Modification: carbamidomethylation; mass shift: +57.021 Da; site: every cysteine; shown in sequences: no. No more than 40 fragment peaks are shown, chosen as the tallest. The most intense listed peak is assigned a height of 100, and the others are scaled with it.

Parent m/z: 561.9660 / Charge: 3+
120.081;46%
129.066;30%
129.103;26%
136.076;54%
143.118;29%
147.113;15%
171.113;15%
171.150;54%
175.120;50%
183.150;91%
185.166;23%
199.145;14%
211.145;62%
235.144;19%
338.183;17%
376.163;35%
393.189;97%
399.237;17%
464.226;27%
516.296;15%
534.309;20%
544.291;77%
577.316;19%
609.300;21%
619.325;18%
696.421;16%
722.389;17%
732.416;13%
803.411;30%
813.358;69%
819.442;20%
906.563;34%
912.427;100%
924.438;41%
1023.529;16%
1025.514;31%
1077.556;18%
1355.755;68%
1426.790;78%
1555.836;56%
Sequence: GAEASVRPLPEMTGLR (very likely, 90%)
Elemental formula: C71H122N22O23S | Precursor mass error: -0.7 ppm | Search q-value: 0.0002 | Source protein: Glyoxylate/hydroxypyruvate reductase A (ghrA, A0ABY3Z2U6) | Species: Streptomyces rimosus | Precursor neutral mass: 1682.876 Da | Order taken from the database: G1-A2, S5-L9, P10-E11, M12-L15
Marked peaks: 129.07: b2 | 175.12: y1 | 577.32: y5 | 803.41: y7 | 1355.76: y12 | 1426.79: y13 | 1555.84: y14

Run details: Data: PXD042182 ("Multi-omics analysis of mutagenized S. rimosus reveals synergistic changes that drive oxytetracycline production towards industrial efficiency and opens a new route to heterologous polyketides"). The sample analysed here came from Streptomyces rimosus subsp. rimosus. Recorded for this sample: material: cells. For digestion, trypsin was used. Note that the instrument was Q Exactive HF. These are deconvoluted peaks, so an ion of higher charge, the precursor included, can appear at its 1+ m/z.